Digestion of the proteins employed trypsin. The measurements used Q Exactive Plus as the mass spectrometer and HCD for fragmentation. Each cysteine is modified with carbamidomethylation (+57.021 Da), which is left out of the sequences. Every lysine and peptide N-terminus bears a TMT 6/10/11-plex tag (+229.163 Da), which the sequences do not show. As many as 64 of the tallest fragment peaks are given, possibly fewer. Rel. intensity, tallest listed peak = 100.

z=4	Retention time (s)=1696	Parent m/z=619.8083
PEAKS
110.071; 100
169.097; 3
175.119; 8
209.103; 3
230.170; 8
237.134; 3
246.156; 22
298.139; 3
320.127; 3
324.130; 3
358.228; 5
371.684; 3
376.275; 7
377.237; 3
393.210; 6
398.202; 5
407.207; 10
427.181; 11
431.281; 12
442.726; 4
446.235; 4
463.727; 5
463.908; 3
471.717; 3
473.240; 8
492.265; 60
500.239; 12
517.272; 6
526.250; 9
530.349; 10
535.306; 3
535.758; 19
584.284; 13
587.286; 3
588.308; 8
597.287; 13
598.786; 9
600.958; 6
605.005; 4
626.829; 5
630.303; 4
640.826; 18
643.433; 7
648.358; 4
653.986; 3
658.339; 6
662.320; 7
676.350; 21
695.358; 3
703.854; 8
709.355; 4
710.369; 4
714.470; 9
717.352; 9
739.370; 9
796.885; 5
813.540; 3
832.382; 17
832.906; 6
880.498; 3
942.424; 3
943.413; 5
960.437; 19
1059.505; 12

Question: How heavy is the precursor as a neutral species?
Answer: Computed: 2475.204 Da. Method: (m/z − 1.00728) × 4.

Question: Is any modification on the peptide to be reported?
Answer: No reportable modification.

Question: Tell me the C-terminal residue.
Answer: It is arginine (R).

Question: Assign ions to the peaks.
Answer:
175.119	y1 +R
246.156	y2 +A
446.235	y4 +AE
517.272	y5 +A
588.308	y6 +A
717.352	y7 +E
832.382	y8 +D
960.437	y9 +Q
1059.505	y10 +V
598.786	y11(2+) +H
703.854	y13(2+) +PL
739.370	y14(2+) +A
796.885	y15(2+) +D
600.958	y17(3+) +HA
662.320	y19(3+) +PS
377.237	b1 +F
492.265	b2 +D
676.350	b4 +PS
407.207	b5(2+) +H
442.726	b6(2+) +A
500.239	b7(2+) +D
535.758	b8(2+) +A
584.284	b9(2+) +P
640.826	b10(2+) +L
709.355	b11(2+) +H
473.240	b11(3+)
587.286	b14(3+) +VQD
630.303	b15(3+) +E
653.986	b16(3+) +A
942.424	y9-H2O
943.413	y9-NH3
471.717	y9-H2O(2+)
658.339	b4-H2O
398.202	b5-H2O(2+)
648.358	a4
169.097	internal-AP
209.103	internal-HA
237.134	internal-HV
324.130	internal-HAD
110.071	imm(H)
230.170	tag ion

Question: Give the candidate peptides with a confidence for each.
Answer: FDPSHADAPLHVQDEAAAEAR
Reliability: confident, 99%